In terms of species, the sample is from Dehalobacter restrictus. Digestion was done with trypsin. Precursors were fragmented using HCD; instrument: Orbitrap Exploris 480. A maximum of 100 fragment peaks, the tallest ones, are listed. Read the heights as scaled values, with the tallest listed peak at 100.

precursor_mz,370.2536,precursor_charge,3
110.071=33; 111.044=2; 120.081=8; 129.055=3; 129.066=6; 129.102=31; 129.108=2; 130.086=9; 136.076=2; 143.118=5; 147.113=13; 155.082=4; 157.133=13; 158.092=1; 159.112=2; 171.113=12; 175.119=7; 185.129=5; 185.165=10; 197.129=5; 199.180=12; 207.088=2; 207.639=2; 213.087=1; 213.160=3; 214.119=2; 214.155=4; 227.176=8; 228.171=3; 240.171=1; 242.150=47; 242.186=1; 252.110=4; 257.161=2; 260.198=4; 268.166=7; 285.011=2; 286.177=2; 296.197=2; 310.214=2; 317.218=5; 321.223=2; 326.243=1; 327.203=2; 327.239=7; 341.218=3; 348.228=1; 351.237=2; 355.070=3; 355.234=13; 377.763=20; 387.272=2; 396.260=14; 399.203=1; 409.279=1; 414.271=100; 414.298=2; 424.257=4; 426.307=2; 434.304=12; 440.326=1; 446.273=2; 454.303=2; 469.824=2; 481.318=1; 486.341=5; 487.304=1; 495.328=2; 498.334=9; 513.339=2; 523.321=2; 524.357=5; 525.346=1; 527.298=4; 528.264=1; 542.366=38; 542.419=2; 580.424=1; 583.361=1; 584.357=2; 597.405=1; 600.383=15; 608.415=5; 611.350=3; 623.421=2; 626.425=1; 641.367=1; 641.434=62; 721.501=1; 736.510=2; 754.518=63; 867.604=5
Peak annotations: 147.113 y1; 260.198 y2; 317.218 y3; 159.112 y3^2+; 414.271 y4; 207.639 y4^2+; 542.366 y5; 641.434 y6; 321.223 y6^2+; 754.518 y7; 377.763 y7^2+; 867.604 y8; 434.304 y8^2+; 469.824 y9^2+; 498.334 y10^2+; 171.113 b2; 242.150 b3; 355.234 b4; 129.102 y1-H2O; 130.086 y1-NH3; 242.186 y2-H2O; 396.260 y4-H2O; 143.118 a2; 214.155 a3; 327.239 a4; 129.066 internal GA; 155.082 internal PG; 157.133 internal AI-CO; 185.129 internal AI; 185.165 internal LV-CO; 199.180 internal IL-CO; 213.160 internal LV; 227.176 internal IL; 228.171 internal VK; 268.166 internal PGL; 326.243 internal ILV
Putative IDs:
#1 IGAILVKPGLK: 0.99
Modified residues: none | Elemental formula: C53H97N13O12 | Bonds covered: 10 of 10 | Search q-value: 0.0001 | Protein's organism: Dehalobacter restrictus | Observed mass: 1107.739 Da | Residues the ladder does not order: none